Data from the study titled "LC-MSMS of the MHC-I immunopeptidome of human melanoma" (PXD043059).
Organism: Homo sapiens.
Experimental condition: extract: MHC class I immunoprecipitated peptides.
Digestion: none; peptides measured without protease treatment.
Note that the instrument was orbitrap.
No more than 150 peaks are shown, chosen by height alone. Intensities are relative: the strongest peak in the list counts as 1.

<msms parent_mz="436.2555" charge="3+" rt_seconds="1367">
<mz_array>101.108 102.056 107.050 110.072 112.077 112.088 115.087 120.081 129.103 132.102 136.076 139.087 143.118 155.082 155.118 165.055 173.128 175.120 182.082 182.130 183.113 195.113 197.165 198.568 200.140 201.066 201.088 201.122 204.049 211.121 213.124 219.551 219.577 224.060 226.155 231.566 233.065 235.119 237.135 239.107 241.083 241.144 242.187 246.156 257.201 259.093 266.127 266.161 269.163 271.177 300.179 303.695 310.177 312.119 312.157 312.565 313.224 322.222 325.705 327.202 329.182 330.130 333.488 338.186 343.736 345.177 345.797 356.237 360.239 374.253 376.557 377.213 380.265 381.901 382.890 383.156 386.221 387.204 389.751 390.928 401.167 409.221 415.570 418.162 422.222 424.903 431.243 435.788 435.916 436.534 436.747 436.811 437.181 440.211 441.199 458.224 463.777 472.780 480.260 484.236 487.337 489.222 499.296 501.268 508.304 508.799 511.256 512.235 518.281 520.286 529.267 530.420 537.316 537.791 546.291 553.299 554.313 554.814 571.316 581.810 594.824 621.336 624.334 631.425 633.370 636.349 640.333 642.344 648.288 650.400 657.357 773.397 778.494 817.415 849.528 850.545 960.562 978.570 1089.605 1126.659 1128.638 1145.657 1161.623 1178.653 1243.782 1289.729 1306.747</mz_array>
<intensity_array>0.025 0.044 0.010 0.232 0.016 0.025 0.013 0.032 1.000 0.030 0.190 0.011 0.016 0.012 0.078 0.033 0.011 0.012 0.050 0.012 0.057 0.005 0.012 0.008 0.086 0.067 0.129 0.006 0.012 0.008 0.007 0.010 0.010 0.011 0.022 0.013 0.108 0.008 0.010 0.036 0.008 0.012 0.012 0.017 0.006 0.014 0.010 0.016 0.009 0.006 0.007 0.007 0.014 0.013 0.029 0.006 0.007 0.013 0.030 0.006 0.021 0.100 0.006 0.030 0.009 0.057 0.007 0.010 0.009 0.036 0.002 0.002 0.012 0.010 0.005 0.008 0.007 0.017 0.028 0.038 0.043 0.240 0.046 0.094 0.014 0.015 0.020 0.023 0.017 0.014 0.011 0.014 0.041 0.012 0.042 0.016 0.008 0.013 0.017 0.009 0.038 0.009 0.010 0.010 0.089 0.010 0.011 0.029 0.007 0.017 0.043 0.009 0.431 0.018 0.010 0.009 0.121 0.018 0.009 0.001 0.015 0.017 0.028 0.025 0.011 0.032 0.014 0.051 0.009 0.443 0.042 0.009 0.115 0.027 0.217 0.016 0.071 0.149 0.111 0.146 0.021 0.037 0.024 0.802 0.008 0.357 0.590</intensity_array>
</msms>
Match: KAEEAKLKARY
Est. probability: 99%
Elemental formula: C58H99N17O17
Calculated monoisotopic mass: 1305.7405 Da
Bonds covered: 10 of 10
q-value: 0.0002
From protein: cAMP-regulated phosphoprotein 19 (ARPP19, P56211)
Organism: Homo sapiens
Matched peaks: 182.082 is y1 +Y; 338.186 is y2 +R; 409.221 is y3 +A; 537.316 is y4 +K; 269.163 is y4^2; 650.400 is y5 +L; 325.705 is y5^2; 778.494 is y6 +K; 389.751 is y6^2; 849.528 is y7 +A; 978.570 is y8 +E; 554.313 is y9^2 +E; 1178.653 is y10 +A; 200.140 is b2 +KA; 329.182 is b3 +E; 458.224 is b4 +E; 529.267 is b5 +A; 657.357 is b6 +K; 520.286 is y4-NH3; 633.370 is y5-NH3; 960.562 is y8-H2O; 1089.605 is y9-H2O; 1161.623 is y10-NH3; 182.130 is b2-H2O; 183.113 is b2-NH3; 312.157 is b3-NH3; 440.211 is b4-H2O; 441.199 is b4-NH3; 511.256 is b5-H2O; 512.235 is b5-NH3; 640.333 is b6-NH3; 377.213 is b7-NH3^2; 101.108 is a1; 501.268 is a5; 1306.747 is precursor; 201.088 is internal-AE; 241.083 is internal-EE-H2O; 242.187 is internal-KL; 259.093 is internal-EE; 312.119 is internal-AEE-H2O; 313.224 is internal-AKL; 330.130 is internal-AEE; 401.167 is internal-AEEA; 102.056 is Imm-E; 112.088 is Imm-R-NH3; 136.076 is Imm-Y; 554.814 is y9^2 13C